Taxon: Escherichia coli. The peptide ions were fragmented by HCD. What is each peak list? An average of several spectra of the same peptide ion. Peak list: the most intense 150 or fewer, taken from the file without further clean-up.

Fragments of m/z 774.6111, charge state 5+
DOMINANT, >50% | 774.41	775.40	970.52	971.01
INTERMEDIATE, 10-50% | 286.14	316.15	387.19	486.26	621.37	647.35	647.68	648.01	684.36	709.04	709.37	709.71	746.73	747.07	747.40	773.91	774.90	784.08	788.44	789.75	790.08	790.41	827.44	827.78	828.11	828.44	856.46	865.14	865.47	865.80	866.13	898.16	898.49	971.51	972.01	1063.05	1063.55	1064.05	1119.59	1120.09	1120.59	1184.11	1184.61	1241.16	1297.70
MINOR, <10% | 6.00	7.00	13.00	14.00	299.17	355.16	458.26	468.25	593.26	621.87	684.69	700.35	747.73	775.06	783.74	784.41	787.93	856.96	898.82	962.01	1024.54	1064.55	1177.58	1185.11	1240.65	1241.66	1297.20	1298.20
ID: SIDAVVDVTNYVLLELGQPMHAFDKDRIEGGIVVR (0.90)
Elemental formula: C172H278N46O53S; Matched intensity: 76%; Bonds covered: 13 of 34; Protein match: Phenylalanine--tRNA ligase beta subunit (pheT, P07395); Location: 245-279; Species: Escherichia coli
Peaks accounted for: 970.52 = y(17)++, 971.01 = y(17)++ isotope, 865.47 = y(23)+++ isotope, 971.51 = y(17)++ 2nd isotope, 1063.55 = y(19)++ isotope, 827.78 = y(22)+++ isotope, 1063.05 = y(19)++, 865.14 = y(23)+++, 865.80 = y(23)+++ 2nd isotope, 827.44 = y(22)+++, 790.08 = y(21)+++ isotope, 747.07 = y(20)+++ isotope, 647.35 = y(17)+++, 828.11 = y(22)+++ 2nd isotope, 647.68 = y(17)+++ isotope, 316.15 = b(3), 709.37 = y(19)+++ isotope, 709.04 = y(19)+++, 789.75 = y(21)+++, 746.73 = y(20)+++, 1064.05 = y(19)++ 2nd isotope, 1184.61 = y(21)++ isotope, 790.41 = y(21)+++ 2nd isotope, 747.40 = y(20)+++ 2nd isotope, 387.19 = b(4), 898.49 = y(24)+++ isotope, 1120.09 = y(20)++ isotope, 286.14 = internal DAV, 972.01 = y(17)++ 3rd isotope, 1119.59 = y(20)++, 621.37 = y(11)++, 709.71 = y(19)+++ 2nd isotope, 866.13 = y(23)+++ 3rd isotope, 1184.11 = y(21)++, 648.01 = y(17)+++ 2nd isotope, 828.44 = y(22)+++ 3rd isotope, 486.26 = b(5), 1241.16 = y(22)++ isotope, 788.44 = y(14)++ isotope, 1297.70 = y(23)++ isotope, 1120.59 = y(20)++ 2nd isotope, 898.16 = y(24)+++, 898.82 = y(24)+++ 2nd isotope, 1241.66 = y(22)++ 2nd isotope, 1240.65 = y(22)++, 1297.20 = y(23)++, 621.87 = y(11)++ isotope, 468.25 = b(5)-H2O, 787.93 = y(14)++, 1064.55 = y(19)++ 3rd isotope, 1298.20 = y(23)++ 2nd isotope, 1177.58 = b(11), 1185.11 = y(21)++ 2nd isotope, 747.73 = y(20)+++ 3rd isotope, 700.35 = b(7), 299.17 = internal LGQ, 962.01 = y(17)-NH3++, 458.26 = a(5)